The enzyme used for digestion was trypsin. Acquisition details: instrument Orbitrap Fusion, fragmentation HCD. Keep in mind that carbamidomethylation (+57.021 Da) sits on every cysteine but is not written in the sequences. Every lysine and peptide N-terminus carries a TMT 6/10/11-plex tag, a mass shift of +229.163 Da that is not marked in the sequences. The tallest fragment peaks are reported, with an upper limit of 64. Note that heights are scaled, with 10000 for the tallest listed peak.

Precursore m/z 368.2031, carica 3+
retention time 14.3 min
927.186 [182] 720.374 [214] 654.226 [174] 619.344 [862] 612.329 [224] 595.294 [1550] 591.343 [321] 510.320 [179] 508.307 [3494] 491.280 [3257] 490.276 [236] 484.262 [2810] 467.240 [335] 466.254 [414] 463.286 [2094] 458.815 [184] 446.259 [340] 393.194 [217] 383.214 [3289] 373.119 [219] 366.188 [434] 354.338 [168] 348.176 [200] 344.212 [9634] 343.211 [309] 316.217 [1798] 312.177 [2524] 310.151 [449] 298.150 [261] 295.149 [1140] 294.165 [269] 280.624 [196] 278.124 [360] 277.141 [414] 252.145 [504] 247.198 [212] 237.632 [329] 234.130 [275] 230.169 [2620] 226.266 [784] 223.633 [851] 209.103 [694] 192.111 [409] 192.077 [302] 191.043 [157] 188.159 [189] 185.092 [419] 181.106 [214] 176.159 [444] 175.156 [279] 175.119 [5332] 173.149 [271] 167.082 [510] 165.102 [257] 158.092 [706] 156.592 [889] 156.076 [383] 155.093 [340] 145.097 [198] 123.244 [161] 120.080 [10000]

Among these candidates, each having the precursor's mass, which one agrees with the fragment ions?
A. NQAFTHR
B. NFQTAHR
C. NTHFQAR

NFQTAHR, candidate B. Compare the matched b and y ions: 4 for A, 9 for B and 2 for C.

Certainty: 0.99
Annotated peaks:
120.08  Imm-F
156.59  y2^2+
158.09  y1-17
175.12  y1
181.11  int. AH-28
192.11  y3^2+
209.10  int. AH
230.17  cleaved tag
294.17  y2-18
295.15  y2-17
298.15  y5-17^2+
310.15  int. TAH
312.18  y2
316.22  a1
344.21  b1
366.19  y3-17
383.21  y3
463.29  a2
466.25  y4-18
467.24  y4-17
484.26  y4
491.28  b2
591.34  a3
595.29  y5-17
619.34  b3